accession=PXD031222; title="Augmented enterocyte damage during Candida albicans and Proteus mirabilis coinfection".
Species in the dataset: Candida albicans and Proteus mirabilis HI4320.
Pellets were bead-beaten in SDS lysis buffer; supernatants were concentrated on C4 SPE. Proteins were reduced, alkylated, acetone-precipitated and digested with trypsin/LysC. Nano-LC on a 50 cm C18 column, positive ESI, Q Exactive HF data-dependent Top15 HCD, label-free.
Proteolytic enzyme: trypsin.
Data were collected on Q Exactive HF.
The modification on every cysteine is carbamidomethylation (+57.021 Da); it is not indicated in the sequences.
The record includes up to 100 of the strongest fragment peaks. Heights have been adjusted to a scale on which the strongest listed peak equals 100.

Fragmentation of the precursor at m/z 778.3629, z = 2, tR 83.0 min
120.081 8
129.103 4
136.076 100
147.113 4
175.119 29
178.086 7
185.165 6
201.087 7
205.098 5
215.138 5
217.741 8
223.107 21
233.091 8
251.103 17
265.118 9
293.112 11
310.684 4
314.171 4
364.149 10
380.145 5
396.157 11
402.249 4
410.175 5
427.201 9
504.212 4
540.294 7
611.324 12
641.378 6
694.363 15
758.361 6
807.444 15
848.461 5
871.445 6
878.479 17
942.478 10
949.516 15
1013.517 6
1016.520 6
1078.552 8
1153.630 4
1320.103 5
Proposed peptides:
  YSYEAALM[+15.9949]ALHDR (confidence 0.99)
Modified residues: oxidation on M8
Elemental formula: C68H102N18O22S
Error: -1.6 ppm
Explained intensity: 78%
Cleavages seen: 9 of 12
Organism: Proteus mirabilis
Precursor neutral mass: 1554.711 Da
Interpreted peaks: 136.076 (imm. Y) | 175.119 (y1) | 201.087 (int. EA) | 223.107 (a2) | 233.091 (b2-H2O) | 251.103 (b2) | 265.118 (int. YE-CO) | 293.112 (int. YE) | 364.149 (int. YEA) | 380.145 (int. SYE) | 396.157 (b3-H2O) | 410.175 (y3-NH3) | 427.201 (y3) | 540.294 (y4) | 611.324 (y5) | 694.363 (y6-CH4SO) | 758.361 (y6) | 807.444 (y7-CH4SO) | 871.445 (y7) | 878.479 (y8-CH4SO) | 942.478 (y8) | 949.516 (y9-CH4SO) | 1013.517 (y9)